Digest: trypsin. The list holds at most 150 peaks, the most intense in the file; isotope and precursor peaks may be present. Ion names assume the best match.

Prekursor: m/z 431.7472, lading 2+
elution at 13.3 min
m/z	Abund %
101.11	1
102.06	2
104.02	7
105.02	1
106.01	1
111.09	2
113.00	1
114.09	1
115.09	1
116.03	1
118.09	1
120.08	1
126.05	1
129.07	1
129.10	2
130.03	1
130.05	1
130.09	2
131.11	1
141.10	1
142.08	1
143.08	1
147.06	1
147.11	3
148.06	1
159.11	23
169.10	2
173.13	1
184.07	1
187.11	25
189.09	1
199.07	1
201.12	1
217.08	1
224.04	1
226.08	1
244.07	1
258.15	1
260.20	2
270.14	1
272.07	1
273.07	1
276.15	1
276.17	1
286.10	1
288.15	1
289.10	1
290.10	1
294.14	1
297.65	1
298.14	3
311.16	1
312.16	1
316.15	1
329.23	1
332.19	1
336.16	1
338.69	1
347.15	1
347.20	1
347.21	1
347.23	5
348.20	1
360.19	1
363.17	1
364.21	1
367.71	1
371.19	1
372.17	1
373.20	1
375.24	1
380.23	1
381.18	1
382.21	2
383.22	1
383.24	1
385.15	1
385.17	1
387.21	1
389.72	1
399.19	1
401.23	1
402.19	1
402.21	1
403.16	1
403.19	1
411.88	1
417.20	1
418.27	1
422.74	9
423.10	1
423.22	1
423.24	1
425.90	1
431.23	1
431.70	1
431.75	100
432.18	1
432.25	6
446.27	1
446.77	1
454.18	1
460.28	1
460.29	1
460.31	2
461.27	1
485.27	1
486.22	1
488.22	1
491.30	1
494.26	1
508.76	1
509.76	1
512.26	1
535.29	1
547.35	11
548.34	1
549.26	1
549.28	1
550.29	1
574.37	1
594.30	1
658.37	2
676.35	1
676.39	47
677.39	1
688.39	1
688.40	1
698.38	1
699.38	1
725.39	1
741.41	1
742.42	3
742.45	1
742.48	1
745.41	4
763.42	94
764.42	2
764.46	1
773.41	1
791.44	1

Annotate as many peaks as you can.
101.11 imm. K
102.06 imm. E
129.10 y1-H2O
130.09 y1-NH3
147.11 y1
159.11 a2
169.10 b2-H2O
173.13 internal SL-CO
187.11 b2
189.09 internal SE-CO
201.12 internal SL
217.08 internal SE
260.20 y2
288.15 a3
298.14 b3-H2O
316.15 b3
329.23 y3-H2O
338.69 y6^2
347.23 y3
373.20 y7-H2O^2
382.21 y7^2
385.17 b4-H2O
417.20 internal SESL
422.74 parent-H2O^2
423.24 parent-H2O^2 isotope
431.75 parent^2
432.25 parent^2 isotope
460.31 y4
547.35 y5
658.37 y6-H2O
676.39 y6
677.39 y6 isotope
698.38 b7-H2O
745.41 y7-H2O
763.42 y7

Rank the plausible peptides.
VSESLSLK, 99%

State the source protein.
Alpha-2-macroglobulin (A2M, Q7SIH1, Bos taurus), residues 964 to 971.

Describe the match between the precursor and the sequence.
The error is -1.0 ppm relative to the theoretical m/z of 431.7477.

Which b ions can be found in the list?
b2 and b3.